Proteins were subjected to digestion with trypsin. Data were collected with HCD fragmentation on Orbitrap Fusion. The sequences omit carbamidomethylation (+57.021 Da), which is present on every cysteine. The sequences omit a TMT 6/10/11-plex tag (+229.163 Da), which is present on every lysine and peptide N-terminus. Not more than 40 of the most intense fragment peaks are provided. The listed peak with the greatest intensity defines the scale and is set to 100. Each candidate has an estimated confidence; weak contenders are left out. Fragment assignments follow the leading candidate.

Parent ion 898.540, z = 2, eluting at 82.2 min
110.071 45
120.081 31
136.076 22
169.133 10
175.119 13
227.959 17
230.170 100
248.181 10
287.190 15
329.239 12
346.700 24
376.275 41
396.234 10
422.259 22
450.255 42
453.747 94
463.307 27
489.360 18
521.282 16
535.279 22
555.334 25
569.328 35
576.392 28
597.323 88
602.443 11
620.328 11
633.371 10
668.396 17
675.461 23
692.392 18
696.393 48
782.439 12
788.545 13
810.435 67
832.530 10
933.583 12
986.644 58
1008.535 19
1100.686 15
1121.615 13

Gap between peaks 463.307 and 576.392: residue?
Gap of 113.085 observed, consistent with residue mass 113.084 for leucine or isoleucine (L/I).

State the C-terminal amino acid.
Lysine, i.e. K.

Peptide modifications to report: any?
Nope.

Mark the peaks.
y1+ at 376.275, y2+ at 463.307, y3+ at 576.392, y4+ at 675.461, y5+ at 788.545, y7+ at 986.644, y8+ at 1100.686, b1+ at 287.190, b2+ at 450.255, b3+ at 597.323, b4+ at 696.393, b5+ at 810.435, b7+ at 1008.535, b8+ at 1121.615, a2+ at 422.259, a3+ at 569.328, a4+ at 668.396, a5+ at 782.439, Imm-F at 120.081, Imm-Y at 136.076, cleaved tag at 230.170

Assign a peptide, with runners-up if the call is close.
GYFVNPTIVLSK
Probability: 99%

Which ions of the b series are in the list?
b1, b2, b3, b4, b5, b7 and b8.

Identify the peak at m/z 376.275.
The ion y1+ accounts for m/z 376.275: the last residue (K), charge 1+.